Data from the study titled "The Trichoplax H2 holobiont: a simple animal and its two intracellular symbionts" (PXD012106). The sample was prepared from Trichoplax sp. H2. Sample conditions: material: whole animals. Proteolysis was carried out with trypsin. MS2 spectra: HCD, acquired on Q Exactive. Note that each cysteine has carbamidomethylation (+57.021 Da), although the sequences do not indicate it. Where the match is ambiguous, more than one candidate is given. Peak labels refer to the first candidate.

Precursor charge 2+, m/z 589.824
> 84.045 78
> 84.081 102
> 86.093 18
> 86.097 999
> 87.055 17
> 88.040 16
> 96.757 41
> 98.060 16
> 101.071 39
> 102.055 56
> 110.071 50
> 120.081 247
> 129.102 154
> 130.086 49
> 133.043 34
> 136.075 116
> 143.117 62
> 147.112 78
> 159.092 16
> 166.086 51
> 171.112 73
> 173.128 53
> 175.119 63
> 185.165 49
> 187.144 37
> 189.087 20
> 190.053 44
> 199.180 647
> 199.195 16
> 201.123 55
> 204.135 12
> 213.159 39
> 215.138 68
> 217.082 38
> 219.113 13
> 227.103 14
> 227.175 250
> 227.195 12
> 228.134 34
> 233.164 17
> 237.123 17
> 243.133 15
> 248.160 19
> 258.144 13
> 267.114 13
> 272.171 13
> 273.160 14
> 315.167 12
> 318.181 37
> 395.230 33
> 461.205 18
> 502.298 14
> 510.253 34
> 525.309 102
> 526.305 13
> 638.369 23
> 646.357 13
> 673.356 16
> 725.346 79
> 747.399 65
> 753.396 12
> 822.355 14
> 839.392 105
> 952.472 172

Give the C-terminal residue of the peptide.
K (lysine).

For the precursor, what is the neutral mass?
1177.633 Da, the result of (m/z minus 1.00728) times 2.

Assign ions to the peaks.
147.112 y1, 248.160 y2, 395.230 y3, 510.253 y4, 725.346 y6, 839.392 y7, 952.472 y8, 227.175 b2, 129.102 y1-H2O, 130.086 y1-NH3, 822.355 y7-NH3, 199.180 a2, 228.134 internal LN, 315.167 internal LNS, 84.045 Q-NH3 immonium, 84.081 K-NH3 immonium, 86.097 L/I immonium, 87.055 N immonium, 88.040 D immonium, 101.071 Q immonium, 120.081 F immonium

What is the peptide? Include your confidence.
LILNSQDFTK 99%

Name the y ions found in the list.
y1, y2, y3, y4, y6, y7 and y8.

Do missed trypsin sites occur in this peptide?
No, none.

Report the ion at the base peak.
m/z 86.097 is L/I immonium: the immonium ion of leucine or isoleucine.

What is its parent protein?
Uncharacterized protein (TRIADDRAFT_20566, B3RPJ2, Trichoplax adhaerens), residues 9 to 18.